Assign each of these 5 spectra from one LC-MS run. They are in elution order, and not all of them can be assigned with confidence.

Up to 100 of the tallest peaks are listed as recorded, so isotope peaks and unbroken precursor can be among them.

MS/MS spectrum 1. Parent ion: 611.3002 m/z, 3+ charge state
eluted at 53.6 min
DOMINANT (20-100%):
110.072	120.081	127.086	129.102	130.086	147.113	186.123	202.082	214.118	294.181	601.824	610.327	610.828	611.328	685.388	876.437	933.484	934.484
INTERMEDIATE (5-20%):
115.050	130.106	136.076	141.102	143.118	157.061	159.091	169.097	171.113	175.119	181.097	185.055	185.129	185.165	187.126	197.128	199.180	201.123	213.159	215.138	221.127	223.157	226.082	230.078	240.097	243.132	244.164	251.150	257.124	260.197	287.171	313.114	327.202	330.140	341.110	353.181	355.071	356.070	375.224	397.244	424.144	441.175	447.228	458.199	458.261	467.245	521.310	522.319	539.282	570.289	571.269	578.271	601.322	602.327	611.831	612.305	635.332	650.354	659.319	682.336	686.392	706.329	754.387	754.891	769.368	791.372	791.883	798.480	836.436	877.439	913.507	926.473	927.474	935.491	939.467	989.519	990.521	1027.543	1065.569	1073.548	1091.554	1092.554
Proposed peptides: no confident match

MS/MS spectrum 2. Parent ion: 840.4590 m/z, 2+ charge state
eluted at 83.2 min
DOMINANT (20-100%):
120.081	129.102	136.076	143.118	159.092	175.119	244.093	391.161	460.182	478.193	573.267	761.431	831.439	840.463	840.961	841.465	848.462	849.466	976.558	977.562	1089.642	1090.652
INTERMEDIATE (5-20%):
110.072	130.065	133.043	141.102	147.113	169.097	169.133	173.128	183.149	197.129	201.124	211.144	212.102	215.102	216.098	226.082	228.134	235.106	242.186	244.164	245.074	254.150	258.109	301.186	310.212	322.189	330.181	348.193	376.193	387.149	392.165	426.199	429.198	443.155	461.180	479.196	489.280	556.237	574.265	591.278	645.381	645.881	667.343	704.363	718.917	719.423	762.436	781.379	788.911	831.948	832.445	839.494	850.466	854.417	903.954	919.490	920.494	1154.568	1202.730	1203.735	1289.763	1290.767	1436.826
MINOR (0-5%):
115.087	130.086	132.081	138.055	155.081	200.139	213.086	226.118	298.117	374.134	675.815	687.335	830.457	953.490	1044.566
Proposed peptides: {"NEFSILKSPGSVVFR": "99%"}
Ions assigned:
immonium F	120.081
internal-PG	155.081
internal-SI-CO	173.128
y1+	175.119
internal-SI	201.124
a2+	216.098
b2-H2O+	226.082
internal-FS	235.106
internal-LK	242.186
b2+	244.093
y2+	322.189
internal-FSI-H2O	330.181
internal-FSI	348.193
b3-NH3+	374.134
b3+	391.161
b3+ M+1	392.165
b4-H2O+	460.182
b4+	478.193
b4+ M+1	479.196
b5-H2O+	573.267
b5+	591.278
y12++	645.381
y12++ M+1	645.881
b6-NH3+	687.335
b6+	704.363
y13++	718.917
y13++ M+1	719.423
y7+	761.431
y7+ M+1	762.436
y8-H2O+	830.457
precursor++	840.463
precursor++ M+1	840.961
precursor++ M+2	841.465
y8+	848.462
y8+ M+1	849.466
y8+ M+2	850.466
b8+	919.490
b8+ M+1	920.494
y9+	976.558
y9+ M+1	977.562
y10+	1089.642
y10+ M+1	1090.652
y11+	1202.730
y11+ M+1	1203.735
y12+	1289.763
y12+ M+1	1290.767
y13+	1436.826

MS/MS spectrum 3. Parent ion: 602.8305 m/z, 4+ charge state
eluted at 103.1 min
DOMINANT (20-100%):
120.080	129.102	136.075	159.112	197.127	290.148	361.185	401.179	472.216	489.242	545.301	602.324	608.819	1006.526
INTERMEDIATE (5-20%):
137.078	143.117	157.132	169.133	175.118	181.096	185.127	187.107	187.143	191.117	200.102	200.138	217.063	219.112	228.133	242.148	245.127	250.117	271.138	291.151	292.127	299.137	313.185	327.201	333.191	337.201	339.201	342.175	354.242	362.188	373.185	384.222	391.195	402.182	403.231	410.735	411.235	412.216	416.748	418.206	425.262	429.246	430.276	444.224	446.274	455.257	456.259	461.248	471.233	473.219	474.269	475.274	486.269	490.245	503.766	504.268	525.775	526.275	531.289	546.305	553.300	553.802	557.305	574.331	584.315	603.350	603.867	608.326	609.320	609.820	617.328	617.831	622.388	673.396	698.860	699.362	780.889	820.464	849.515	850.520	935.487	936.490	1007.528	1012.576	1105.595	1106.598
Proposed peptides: {"[Delta:H(2)C(2)]-LGIKPSINYYQVADFKDALAR": "80%"}
Ions assigned:
immonium F	120.080
immonium Y	136.075
immonium Y M+1	137.078
a2+	169.133
y1+	175.118
b2+	197.127
internal-KPS	313.185
y6++	337.201
internal-INY	391.195
y7++	410.735
y7++ M+1	411.235
internal-PSIN	412.216
b8-NH3++	416.748
b8++	425.262
y4+	430.276
y9++	503.766
y9++ M+1	504.268
y5+	545.301
y5+ M+1	546.305
y10++	553.300
y10++ M+1	553.802
y11-H2O++	608.326
y11-NH3++	608.819
y11-NH3++ M+1	609.320
y11-NH3++ M+2	609.820
y11++	617.328
y11++ M+1	617.831
b6+	622.388
y6+	673.396
y12++	698.860
y12++ M+1	699.362
y7+	820.464
b8+	849.515
b8+ M+1	850.520
y8+	935.487
y8+ M+1	936.490
y9+	1006.526
y9+ M+1	1007.528
b9+	1012.576
y10+	1105.595
y10+ M+1	1106.598

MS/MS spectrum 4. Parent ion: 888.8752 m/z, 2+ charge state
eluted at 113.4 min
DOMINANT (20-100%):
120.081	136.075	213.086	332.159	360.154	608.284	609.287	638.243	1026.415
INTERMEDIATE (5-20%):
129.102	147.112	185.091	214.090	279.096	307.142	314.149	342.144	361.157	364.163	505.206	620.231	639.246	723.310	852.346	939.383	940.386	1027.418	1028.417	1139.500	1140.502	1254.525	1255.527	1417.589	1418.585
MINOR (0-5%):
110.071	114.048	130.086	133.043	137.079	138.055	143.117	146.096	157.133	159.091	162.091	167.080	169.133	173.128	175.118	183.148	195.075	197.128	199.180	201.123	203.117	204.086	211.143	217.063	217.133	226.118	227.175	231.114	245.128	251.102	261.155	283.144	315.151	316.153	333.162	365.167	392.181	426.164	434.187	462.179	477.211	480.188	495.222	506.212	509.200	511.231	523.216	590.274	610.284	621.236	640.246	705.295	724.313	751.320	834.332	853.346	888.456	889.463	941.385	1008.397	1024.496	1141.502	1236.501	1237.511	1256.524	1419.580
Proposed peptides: {"[Delta:H(2)C(2)]-EGFYDLSSEDPFGC[Carbamidomethyl]K": "90%"}
Ions assigned:
immonium F	120.081
y1-H2O+	129.102
y1-NH3+	130.086
immonium C(cam)	133.043
immonium Y	136.075
immonium Y M+1	137.079
y1+	147.112
internal-LS-CO	173.128
a2+	185.091
b2-H2O+	195.075
internal-LS	201.123
b2+	213.086
b2+ M+1	214.090
internal-PF-CO	217.133
internal-PF	245.128
internal-YD-CO	251.102
internal-YD	279.096
y2+	307.142
a3+	332.159
a3+ M+1	333.162
b3-H2O+	342.144
b3+	360.154
b3+ M+1	361.157
y3+	364.163
y3+ M+1	365.167
internal-YDL	392.181
internal-FYD	426.164
internal-PFGC[Carbamidomethyl]	462.179
a4+	495.222
b4-H2O+	505.206
b4-H2O+ M+1	506.212
y4+	511.231
b4+	523.216
y5+	608.284
y5+ M+1	609.287
b5-H2O+	620.231
b5-H2O+ M+1	621.236
b5+	638.243
b5+ M+1	639.246
b5+ M+2	640.246
y6-H2O+	705.295
y6+	723.310
y6+ M+1	724.313
b6+	751.320
y7+	852.346
y7+ M+1	853.346
y8+	939.383
y8+ M+1	940.386
y8+ M+2	941.385
y9-H2O+	1008.397
y9+	1026.415
y9+ M+1	1027.418
y9+ M+2	1028.417
y10+	1139.500
y10+ M+1	1140.502
y10+ M+2	1141.502
y11+	1254.525
y11+ M+1	1255.527
y11+ M+2	1256.524
y12+	1417.589
y12+ M+1	1418.585
y12+ M+2	1419.580

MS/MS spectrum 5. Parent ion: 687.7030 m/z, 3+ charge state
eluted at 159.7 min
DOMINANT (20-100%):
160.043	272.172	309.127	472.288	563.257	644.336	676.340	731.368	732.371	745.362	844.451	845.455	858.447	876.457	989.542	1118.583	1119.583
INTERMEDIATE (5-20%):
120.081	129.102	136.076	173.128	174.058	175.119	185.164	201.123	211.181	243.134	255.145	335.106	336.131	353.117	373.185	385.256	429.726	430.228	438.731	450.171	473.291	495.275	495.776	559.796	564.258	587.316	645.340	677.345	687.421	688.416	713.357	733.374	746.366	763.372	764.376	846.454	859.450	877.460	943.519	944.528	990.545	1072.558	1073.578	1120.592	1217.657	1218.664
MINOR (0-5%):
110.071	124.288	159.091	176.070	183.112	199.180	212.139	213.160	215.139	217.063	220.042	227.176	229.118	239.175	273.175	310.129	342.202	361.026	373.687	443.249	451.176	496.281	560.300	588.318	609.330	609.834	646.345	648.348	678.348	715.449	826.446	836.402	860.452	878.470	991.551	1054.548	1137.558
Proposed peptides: {"[Delta:H(2)C(2)]-DGHNLISLLEVLSGDSLPR": "65%"}
Ions assigned:
immonium H	110.071
internal-IS-CO	173.128
y1+	175.119
internal-IS-H2O	183.112
internal-VL-CO	185.164
internal-LI-CO	199.180
internal-IS	201.123
internal-VL	213.160
internal-LE-CO	215.139
internal-LI	227.176
internal-EV	229.118
internal-LE	243.134
y2-NH3+	255.145
y2+	272.172
y2+ M+1	273.175
b3+	336.131
internal-LEV	342.202
b7-H2O++	373.185
b7-H2O++ M+1	373.687
y3+	385.256
b8-H2O++	429.726
b8-H2O++ M+1	430.228
b8++	438.731
internal-SLLE	443.249
b4+	450.171
b4+ M+1	451.176
y4+	472.288
y4+ M+1	473.291
b9++	495.275
b9++ M+1	495.776
b9++ M+2	496.281
b10++	559.796
b10++ M+1	560.300
b5+	563.257
b5+ M+1	564.258
y5+	587.316
y5+ M+1	588.318
b11++	609.330
y6+	644.336
y6+ M+1	645.340
y6+ M+2	646.345
a6+	648.348
b6+	676.340
b6+ M+1	677.345
b6+ M+2	678.348
y7-H2O+	713.357
y7+	731.368
y7+ M+1	732.371
y7+ M+2	733.374
b7-H2O+	745.362
b7-H2O+ M+1	746.366
b7+	763.372
b7+ M+1	764.376
y8-H2O+	826.446
y8+	844.451
y8+ M+1	845.455
y8+ M+2	846.454
b8-H2O+	858.447
b8-H2O+ M+1	859.450
b8-H2O+ M+2	860.452
b8+	876.457
b8+ M+1	877.460
b8+ M+2	878.470
y9+	943.519
y9+ M+1	944.528
b9+	989.542
b9+ M+1	990.545
b9+ M+2	991.551
y10-H2O+	1054.548
y10+	1072.558
b10+	1118.583
b10+ M+1	1119.583
b10+ M+2	1120.592
b11+	1217.657
b11+ M+1	1218.664

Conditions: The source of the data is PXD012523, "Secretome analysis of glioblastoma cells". The analysed material came from Homo sapiens. Sample conditions: strain: LN308 glioblastoma cell line; material: conditioned medium (secretome); medium: serum-free DMEM; extract: ethanol-precipitated proteins, tryptic digest. Proteins were cut into peptides with trypsin. Peptides were fragmented with HCD and the spectra were recorded on Q Exactive.